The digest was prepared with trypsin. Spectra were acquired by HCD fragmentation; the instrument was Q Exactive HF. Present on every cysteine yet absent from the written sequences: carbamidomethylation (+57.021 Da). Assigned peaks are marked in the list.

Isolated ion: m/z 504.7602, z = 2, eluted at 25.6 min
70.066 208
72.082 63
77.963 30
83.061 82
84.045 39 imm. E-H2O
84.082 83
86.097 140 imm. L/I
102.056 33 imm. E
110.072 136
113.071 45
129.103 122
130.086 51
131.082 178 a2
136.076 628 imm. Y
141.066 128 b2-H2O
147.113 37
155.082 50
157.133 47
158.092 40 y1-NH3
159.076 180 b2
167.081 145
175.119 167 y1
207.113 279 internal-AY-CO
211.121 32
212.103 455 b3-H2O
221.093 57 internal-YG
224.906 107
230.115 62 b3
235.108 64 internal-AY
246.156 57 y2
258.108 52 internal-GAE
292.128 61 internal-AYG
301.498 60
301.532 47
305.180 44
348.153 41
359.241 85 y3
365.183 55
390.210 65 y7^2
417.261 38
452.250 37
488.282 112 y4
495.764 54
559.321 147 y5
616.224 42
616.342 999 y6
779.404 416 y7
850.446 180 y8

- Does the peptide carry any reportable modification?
  No, none.

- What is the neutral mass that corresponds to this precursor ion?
  It is 1007.506 Da, since (m/z − 1.00728) × 2 gives that value.

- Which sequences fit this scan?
  ASAYGAEIAR (prob. 0.99)

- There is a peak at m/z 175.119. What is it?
  Ion y1 is the peak at m/z 175.119: the last residue (R), charge 1+.